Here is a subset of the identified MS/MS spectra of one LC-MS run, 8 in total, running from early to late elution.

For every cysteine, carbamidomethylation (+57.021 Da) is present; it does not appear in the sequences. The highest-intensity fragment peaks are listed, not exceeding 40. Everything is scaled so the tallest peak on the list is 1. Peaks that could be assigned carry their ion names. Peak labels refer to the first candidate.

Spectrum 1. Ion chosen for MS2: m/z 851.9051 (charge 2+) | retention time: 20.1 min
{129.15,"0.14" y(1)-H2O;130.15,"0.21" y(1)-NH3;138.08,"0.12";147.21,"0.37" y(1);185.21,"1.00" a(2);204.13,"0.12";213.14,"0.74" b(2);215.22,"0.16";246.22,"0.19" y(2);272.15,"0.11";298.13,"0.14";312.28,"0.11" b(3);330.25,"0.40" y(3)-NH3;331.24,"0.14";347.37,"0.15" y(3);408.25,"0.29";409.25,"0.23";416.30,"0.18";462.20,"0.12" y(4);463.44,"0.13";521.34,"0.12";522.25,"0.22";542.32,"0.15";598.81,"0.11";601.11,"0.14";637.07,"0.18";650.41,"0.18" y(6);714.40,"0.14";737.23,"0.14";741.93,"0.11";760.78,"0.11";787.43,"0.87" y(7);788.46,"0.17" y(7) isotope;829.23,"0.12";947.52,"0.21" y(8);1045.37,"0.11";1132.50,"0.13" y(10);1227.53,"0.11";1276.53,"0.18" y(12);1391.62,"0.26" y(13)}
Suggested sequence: IVVDGSGQCHSTDTVK
Match probability: 0.99
Lower-ranked matches: none found
Theoretical neutral mass: 1701.7992 Da
Intensity explained: 62%
Protein match: E3 ubiquitin-protein ligase SMURF1 (SMURF1, Q9HCE7)
Taxon: Homo sapiens

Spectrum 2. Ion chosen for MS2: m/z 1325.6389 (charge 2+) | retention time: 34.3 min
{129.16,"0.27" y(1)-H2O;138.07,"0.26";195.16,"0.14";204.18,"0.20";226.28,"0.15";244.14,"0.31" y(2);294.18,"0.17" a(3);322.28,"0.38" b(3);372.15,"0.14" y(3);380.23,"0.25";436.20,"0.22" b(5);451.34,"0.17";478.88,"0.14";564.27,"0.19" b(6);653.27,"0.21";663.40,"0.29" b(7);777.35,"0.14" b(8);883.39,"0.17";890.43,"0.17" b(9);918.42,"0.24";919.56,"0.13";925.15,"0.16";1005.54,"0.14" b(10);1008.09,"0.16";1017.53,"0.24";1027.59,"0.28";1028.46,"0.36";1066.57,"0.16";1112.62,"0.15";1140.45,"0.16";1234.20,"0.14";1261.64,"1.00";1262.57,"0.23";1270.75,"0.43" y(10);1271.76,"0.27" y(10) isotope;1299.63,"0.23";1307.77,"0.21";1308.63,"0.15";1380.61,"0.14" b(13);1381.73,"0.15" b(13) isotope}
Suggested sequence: LAHGGQVNLDMEDHRDEDFVKPK
Match probability: 0.90
Lower-ranked matches: none found
Theoretical neutral mass: 2649.2605 Da
Intensity explained: 37%
Protein match: NSFL1 cofactor p47 (NSFL1C, Q9UNZ2)
Taxon: Homo sapiens

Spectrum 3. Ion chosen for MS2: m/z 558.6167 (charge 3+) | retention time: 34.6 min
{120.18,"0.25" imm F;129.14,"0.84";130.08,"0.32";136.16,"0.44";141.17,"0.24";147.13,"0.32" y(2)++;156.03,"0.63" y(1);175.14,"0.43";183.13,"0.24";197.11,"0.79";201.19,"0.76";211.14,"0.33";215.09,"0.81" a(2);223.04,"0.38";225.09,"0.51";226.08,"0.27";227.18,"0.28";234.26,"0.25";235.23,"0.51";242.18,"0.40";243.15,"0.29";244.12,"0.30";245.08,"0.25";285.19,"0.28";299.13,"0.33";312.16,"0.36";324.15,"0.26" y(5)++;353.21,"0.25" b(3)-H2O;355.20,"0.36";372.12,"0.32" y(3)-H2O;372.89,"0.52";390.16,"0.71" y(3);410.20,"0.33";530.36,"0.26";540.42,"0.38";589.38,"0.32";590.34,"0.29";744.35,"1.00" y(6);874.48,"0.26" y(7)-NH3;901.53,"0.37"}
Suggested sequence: ELQGLQNFPEKPHH
Match probability: 0.90
Lower-ranked matches: none found
Theoretical neutral mass: 1672.8322 Da
Intensity explained: 29%
Protein match: Protein UXT (UXT, Q9UBK9)
Taxon: Homo sapiens

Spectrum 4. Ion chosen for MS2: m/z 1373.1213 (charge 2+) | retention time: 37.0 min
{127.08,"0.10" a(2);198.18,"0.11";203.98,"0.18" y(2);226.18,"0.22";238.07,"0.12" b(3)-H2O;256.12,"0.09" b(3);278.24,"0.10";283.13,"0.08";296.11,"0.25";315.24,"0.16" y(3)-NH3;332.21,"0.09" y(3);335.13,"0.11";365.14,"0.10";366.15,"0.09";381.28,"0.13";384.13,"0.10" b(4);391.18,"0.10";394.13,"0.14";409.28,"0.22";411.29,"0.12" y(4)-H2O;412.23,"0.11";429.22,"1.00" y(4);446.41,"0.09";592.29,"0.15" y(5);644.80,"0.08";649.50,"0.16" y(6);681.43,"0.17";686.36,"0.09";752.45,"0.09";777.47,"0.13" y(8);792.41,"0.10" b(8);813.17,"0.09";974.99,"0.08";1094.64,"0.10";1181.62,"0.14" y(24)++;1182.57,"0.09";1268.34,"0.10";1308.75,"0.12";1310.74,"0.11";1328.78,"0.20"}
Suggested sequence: GPTQPPTLPAGSGSNDETCTGAGYPQGK
Match probability: 0.90
Lower-ranked matches: none found
Theoretical neutral mass: 2744.2348 Da
Intensity explained: 46%
Protein match: Eukaryotic peptide chain release factor GTP-binding subunit ERF3B (GSPT2, Q8IYD1)
Taxon: Homo sapiens

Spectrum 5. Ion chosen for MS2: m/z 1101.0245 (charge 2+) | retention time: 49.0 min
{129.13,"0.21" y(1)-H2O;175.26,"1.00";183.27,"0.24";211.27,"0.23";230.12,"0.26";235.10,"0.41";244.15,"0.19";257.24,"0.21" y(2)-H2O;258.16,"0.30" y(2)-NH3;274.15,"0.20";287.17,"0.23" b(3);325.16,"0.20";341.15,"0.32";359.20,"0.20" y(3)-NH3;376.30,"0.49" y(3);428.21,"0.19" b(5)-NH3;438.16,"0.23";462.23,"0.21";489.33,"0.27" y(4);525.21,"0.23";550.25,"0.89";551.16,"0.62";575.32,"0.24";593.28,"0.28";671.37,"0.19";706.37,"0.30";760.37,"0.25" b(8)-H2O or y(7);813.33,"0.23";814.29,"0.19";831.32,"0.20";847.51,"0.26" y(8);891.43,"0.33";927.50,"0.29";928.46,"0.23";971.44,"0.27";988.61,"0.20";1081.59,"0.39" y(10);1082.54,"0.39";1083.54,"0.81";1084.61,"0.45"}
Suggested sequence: DGNTGDAFDINPHSGTIITQK
Match probability: 0.90
Lower-ranked matches: none found
Theoretical neutral mass: 2200.0396 Da
Intensity explained: 23%
Protein match: Protocadherin Fat 1 (FAT1, Q14517)
Taxon: Homo sapiens

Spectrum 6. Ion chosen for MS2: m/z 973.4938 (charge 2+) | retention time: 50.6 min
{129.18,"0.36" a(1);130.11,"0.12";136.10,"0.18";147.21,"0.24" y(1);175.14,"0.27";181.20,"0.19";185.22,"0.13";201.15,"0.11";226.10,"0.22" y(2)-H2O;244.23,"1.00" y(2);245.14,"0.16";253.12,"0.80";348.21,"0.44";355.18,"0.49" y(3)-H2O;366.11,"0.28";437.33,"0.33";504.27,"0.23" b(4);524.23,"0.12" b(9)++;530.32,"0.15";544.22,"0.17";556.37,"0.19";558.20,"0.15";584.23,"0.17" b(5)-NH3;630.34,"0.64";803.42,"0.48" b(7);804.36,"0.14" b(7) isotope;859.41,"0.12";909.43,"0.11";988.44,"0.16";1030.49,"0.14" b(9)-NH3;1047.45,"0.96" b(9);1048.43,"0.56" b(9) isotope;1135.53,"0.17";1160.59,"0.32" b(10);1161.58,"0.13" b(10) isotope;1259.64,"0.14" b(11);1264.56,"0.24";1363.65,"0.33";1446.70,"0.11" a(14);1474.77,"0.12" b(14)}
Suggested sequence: RVTFPSDEDIVSGAVEPK
Match probability: 0.90
Lower-ranked matches: none found
Theoretical neutral mass: 1944.9793 Da
Intensity explained: 52%
Protein match: Protein phosphatase 1 regulatory subunit 37 (PPP1R37, O75864)
Taxon: Homo sapiens

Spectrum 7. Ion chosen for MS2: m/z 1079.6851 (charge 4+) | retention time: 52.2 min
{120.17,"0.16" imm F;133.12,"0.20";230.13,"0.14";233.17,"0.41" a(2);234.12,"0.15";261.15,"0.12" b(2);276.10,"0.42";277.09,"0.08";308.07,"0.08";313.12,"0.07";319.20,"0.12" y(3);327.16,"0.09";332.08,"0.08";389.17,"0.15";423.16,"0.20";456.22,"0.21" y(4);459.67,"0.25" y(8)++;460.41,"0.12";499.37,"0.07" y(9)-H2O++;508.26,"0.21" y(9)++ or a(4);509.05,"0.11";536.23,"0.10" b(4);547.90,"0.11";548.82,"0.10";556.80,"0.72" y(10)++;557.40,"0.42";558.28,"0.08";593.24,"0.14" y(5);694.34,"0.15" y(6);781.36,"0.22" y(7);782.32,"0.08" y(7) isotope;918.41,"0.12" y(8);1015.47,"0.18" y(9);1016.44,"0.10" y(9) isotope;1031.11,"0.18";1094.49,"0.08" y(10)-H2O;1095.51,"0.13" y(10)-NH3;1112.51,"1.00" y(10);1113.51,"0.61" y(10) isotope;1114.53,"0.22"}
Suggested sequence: LFCDICDCFDLHDTEDCPTQAQMSEDPPHSTHHGSR
Match probability: 0.90
Lower-ranked matches: none found
Theoretical neutral mass: 4314.7194 Da
Intensity explained: 63%
Protein match: CAP-Gly domain-containing linker protein 1 (CLIP1, P30622)
Taxon: Homo sapiens

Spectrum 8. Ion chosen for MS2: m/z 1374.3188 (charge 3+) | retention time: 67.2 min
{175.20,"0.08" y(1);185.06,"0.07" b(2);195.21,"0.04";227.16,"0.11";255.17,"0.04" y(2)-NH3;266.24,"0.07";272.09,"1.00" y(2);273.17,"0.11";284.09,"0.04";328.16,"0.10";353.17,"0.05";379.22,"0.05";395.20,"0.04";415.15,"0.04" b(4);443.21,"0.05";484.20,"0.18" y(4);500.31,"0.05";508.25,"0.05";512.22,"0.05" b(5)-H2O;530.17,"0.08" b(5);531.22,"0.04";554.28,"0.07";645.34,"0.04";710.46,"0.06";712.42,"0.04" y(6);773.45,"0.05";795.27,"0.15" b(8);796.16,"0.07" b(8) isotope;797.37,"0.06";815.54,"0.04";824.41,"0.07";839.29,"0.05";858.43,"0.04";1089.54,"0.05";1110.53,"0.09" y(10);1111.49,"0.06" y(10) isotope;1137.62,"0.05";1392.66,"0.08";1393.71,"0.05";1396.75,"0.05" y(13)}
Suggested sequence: SPETDPPAPPALESDNPSQPETSLPGISAQPVSDLDPDPR
Match probability: 0.90
Lower-ranked matches: none found
Theoretical neutral mass: 4119.9397 Da
Intensity explained: 57%
Protein match: Coiled-coil and C2 domain-containing protein 1B (CC2D1B, Q5T0F9)
Taxon: Homo sapiens

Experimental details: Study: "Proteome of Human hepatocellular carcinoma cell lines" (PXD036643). The biological material was derived from Homo sapiens. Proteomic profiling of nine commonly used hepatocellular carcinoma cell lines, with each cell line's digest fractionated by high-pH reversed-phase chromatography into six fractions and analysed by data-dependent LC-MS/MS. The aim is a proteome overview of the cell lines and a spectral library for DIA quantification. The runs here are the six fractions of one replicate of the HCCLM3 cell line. The sample: run type: fraction series; strain: HCCLM3; material: cultured cells; health: hepatocellular carcinoma; medium: DMEM with 10% fetal bovine serum; extract: whole-cell lysate tryptic peptides, high-pH reversed-phase fractionated; fraction: 3. Cleavage enzyme: trypsin. Instrument: Q Exactive HF, HCD. Fragments were measured at unit resolution, so match them within 0.5 m/z.